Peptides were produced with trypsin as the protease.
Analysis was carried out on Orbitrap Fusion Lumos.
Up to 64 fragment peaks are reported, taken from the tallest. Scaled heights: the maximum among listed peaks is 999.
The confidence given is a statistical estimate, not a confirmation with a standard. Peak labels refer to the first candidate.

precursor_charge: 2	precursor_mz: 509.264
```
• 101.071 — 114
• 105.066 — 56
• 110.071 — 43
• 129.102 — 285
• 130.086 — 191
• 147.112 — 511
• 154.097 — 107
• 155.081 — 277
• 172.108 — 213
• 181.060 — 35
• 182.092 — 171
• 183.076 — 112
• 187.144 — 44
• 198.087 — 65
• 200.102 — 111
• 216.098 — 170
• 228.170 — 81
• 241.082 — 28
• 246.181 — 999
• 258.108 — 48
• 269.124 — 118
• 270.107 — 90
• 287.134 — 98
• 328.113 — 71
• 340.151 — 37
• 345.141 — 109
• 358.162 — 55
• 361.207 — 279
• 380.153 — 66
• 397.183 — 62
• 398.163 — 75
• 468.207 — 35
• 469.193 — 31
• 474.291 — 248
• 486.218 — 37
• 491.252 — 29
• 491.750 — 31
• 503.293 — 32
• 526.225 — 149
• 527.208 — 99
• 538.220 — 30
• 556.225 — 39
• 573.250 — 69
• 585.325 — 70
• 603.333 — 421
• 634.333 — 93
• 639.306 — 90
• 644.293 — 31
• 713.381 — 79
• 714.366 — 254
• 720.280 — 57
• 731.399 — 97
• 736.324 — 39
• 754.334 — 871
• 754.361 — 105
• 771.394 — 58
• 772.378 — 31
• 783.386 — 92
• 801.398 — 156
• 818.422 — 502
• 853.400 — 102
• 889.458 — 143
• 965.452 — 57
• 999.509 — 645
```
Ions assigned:
y(2): 246.18
b(7)-H2O: 754.33
y(1): 147.11
y(7): 818.42
y(5): 603.33
y(1)-H2O: 129.10
y(3): 361.21
y(6)-NH3: 714.37
y(4): 474.29
a(2): 172.11
y(1)-NH3: 130.09
b(2)-H2O: 182.09
int. SQ: 216.10
y(7)-NH3: 801.40
b(5)-H2O: 526.23
y(8): 889.46
b(3)-H2O: 269.12
a(1): 101.07
b(2)-NH3: 183.08
b(2): 200.10
int. SQE: 345.14
b(8)-H2O: 853.40
b(5)-NH3: 527.21
b(3): 287.13
b(3)-NH3: 270.11
b(6)-H2O: 639.31
y(2)-H2O: 228.17
y(6)-H2O: 713.38
b(4)-NH3: 398.16
y(5)-H2O: 585.33
int. SQ-H2O: 198.09
b(4)-H2O: 397.18
int. ELD: 358.16
int. QE: 258.11
int. ELD-H2O: 340.15
int. QELD: 486.22
Proposed sequence: QASQELDVK
ID confidence: confident
Alternatives: none found
Calculated mass: 1016.5138 Da | Cleavages seen: 8 of 8 | Measured neutral mass: 1016.513 Da | Residues whose order the peaks leave open: none